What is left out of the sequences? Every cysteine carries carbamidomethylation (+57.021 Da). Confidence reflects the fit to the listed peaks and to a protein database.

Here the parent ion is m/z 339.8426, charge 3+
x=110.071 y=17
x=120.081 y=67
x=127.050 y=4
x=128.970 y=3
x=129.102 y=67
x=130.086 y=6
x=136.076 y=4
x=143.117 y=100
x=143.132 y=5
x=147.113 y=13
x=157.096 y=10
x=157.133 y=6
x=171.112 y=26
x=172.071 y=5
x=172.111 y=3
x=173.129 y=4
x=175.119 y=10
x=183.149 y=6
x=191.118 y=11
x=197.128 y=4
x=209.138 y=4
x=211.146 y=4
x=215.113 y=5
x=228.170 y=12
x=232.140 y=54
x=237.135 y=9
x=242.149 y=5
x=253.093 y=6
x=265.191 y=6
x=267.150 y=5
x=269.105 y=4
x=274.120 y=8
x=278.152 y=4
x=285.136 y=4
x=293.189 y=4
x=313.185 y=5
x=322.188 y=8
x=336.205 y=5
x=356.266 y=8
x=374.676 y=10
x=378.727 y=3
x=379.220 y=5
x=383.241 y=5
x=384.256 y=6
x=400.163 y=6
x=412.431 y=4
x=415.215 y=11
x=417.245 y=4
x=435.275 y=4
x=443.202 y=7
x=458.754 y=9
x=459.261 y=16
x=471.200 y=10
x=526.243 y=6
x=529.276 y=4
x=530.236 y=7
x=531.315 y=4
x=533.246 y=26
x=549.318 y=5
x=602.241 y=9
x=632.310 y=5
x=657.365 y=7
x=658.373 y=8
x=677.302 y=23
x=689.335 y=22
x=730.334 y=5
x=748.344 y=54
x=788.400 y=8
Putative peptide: VGIAFDHMK
Assignment confidence: confident, 99%
Mods: none
Monoisotopic mass: 1016.5113 Da
Mass error: -5.3 ppm
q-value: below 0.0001
Observed mass: 1016.506 Da
Order not fixed by the main ion series: V1-G2
Marked peaks:
* 110.071 = H immonium
* 120.081 = F immonium
* 129.102 = a2
* 130.086 = y1-17
* 147.113 = y1
* 157.096 = b2
* 242.149 = int(GIA)
* 278.152 = y2
* 374.676 = y6^2
* 400.163 = int(FDH)
* 415.215 = y3
* 471.200 = int(AFDH)
* 530.236 = y4
* 677.302 = y5
* 730.334 = y6-18
* 748.344 = y6

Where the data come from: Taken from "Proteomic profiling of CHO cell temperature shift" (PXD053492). The sample was sourced from Cricetulus griseus. Sample details: strain: CHO-K1 (monoclonal antibody producing); material: cells; medium: SFM-II; treatment: 37 °C (no shift). Protease for the digest: trypsin. Setup: Orbitrap Eclipse, HCD.